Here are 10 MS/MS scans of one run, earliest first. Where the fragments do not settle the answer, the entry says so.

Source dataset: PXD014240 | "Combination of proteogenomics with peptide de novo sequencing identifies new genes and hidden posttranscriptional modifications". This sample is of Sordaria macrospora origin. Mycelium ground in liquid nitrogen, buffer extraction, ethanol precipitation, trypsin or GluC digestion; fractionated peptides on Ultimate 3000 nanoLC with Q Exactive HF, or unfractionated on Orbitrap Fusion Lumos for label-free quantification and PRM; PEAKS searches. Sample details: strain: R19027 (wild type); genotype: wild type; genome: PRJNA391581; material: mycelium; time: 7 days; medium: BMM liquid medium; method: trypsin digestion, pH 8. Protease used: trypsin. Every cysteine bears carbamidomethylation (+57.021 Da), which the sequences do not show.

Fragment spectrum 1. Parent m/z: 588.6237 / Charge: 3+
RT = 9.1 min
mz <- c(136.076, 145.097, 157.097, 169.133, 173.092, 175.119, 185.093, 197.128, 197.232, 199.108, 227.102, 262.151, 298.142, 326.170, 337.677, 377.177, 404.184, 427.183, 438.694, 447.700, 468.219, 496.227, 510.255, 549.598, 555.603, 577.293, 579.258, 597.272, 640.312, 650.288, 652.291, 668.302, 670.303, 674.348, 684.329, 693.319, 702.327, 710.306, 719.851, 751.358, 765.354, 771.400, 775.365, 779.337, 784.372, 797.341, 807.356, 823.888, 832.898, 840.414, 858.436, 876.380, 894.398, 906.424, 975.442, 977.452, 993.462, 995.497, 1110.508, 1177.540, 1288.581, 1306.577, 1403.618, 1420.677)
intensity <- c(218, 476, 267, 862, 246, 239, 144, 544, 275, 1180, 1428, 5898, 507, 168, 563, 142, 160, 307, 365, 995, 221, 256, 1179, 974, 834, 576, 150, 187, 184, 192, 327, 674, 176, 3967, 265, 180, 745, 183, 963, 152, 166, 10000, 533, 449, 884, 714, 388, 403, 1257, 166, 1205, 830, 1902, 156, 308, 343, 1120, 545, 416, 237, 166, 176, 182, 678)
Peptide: EPVAGAAGSHGGGGGGGKANR (low, 40%)
Explained peaks: 175.119: y_1, 684.329: y_17++, 719.851: y_18++, 227.102: b_2, 326.170: b_3, 1420.677: y_18-H2O, 199.108: a_2

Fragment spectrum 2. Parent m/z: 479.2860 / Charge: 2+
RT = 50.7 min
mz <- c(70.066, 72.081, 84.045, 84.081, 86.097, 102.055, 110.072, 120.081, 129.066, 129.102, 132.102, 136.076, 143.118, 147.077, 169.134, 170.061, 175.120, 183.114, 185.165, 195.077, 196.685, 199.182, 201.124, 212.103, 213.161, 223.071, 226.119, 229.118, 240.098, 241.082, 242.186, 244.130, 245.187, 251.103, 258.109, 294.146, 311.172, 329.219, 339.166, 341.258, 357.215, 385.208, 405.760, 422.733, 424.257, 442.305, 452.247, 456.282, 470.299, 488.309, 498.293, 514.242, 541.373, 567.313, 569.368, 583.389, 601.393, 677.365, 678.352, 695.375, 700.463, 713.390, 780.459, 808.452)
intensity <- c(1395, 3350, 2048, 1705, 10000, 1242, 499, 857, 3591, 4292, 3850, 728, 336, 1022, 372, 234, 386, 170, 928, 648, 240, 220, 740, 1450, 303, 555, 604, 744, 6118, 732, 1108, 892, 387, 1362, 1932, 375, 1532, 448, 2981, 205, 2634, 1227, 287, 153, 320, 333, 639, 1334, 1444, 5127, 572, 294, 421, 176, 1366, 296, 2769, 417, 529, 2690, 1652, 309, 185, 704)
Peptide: unknown

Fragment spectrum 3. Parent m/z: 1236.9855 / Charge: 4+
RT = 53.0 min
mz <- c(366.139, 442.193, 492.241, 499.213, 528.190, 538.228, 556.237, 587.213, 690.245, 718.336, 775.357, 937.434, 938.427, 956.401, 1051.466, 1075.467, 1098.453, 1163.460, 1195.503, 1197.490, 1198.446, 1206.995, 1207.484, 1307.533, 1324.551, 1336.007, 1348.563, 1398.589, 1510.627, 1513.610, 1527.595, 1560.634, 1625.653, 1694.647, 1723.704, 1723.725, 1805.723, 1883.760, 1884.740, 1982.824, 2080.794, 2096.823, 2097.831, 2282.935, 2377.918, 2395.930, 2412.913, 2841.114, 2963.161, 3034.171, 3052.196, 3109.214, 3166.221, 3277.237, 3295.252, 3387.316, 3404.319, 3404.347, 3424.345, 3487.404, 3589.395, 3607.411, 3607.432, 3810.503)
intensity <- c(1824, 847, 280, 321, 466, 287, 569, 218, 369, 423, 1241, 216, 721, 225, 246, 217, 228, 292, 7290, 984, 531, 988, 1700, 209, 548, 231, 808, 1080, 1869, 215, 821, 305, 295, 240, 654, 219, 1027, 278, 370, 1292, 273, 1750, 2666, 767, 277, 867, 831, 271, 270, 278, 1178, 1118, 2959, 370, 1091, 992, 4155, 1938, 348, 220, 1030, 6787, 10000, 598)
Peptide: no reliable match

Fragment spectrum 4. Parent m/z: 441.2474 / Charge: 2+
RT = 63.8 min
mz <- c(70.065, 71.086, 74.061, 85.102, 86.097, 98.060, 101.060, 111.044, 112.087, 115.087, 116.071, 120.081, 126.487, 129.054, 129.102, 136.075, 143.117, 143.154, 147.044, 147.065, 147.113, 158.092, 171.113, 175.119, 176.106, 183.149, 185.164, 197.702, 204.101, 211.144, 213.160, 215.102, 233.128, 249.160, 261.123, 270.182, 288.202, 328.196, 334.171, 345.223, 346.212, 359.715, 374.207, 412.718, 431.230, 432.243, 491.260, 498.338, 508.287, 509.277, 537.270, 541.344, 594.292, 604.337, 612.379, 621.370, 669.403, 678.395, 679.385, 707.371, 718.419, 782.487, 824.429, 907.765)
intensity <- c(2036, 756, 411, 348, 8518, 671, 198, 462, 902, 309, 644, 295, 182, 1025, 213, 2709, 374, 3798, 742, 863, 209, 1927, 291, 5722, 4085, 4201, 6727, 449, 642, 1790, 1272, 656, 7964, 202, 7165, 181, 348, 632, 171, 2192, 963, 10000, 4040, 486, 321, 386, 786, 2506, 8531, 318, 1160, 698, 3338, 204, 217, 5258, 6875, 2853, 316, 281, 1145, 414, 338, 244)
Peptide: no reliable match

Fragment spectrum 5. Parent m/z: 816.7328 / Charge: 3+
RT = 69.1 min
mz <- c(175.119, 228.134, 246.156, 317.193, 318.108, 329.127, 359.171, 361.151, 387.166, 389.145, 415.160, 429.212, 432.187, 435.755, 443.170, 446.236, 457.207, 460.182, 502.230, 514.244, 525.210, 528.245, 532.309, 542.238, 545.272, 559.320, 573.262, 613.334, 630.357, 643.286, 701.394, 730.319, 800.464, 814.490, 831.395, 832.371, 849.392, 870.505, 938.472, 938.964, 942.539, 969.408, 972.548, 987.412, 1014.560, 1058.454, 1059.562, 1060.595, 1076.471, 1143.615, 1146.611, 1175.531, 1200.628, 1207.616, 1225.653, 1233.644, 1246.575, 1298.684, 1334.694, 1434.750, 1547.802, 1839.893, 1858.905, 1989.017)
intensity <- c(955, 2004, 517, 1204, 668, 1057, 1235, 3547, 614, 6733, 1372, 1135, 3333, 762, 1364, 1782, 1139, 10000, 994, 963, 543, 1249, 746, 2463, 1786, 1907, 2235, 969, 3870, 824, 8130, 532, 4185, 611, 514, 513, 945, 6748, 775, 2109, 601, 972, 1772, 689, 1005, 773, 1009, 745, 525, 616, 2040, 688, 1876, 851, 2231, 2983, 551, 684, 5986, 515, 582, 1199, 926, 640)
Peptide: not identified
Seems to contain ions of: VAGAPLSDKVVIVGGGSGALGAVEGLR, 3+, precursor 817.13. Ions: 175.119: y_1, 228.134: b_3, 701.394: y_7, 942.539: y_10, 1143.615: y_13, 1200.628: y_14

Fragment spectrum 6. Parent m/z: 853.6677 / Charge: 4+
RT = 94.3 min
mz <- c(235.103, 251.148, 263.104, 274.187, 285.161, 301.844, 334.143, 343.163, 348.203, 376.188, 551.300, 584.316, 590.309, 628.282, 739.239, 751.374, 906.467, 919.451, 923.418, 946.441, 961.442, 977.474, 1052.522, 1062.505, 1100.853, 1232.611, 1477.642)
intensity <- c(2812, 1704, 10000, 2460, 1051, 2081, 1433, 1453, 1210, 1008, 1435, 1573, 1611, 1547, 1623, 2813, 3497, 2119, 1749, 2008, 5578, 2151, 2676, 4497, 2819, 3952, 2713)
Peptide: none found

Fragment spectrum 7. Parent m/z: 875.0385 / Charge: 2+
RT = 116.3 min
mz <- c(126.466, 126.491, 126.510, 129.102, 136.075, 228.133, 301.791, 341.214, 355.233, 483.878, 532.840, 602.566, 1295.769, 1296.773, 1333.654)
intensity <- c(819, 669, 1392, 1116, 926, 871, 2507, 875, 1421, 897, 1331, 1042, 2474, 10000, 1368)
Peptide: unassigned

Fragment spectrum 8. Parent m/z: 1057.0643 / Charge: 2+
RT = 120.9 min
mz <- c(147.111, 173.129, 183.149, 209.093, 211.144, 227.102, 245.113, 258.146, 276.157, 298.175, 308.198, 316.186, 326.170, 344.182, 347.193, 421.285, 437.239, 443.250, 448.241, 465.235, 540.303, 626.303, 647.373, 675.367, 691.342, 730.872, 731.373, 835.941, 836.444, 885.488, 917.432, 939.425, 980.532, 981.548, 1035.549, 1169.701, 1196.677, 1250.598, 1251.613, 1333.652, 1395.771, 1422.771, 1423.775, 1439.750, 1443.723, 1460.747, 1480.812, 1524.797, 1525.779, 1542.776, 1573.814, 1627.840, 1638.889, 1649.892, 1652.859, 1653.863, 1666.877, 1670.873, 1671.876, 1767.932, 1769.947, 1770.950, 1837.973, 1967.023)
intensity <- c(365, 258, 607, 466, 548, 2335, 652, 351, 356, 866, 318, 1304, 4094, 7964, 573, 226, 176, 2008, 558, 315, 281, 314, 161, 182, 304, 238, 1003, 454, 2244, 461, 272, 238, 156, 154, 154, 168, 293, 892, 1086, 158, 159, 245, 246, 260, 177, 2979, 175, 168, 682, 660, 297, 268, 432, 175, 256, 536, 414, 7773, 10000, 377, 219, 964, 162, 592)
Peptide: not identified

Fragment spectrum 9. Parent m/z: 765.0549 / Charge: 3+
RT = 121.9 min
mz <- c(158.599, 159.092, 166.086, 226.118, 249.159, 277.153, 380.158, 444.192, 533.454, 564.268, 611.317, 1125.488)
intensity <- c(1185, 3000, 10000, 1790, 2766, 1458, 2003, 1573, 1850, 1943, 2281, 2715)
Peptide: unassigned

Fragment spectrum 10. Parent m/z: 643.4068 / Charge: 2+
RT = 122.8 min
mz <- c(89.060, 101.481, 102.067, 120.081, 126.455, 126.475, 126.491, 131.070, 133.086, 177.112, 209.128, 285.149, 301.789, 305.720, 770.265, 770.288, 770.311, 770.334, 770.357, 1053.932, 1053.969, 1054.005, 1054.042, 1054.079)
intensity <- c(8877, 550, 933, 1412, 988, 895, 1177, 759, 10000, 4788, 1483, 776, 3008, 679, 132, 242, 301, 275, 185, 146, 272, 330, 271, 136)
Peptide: not identified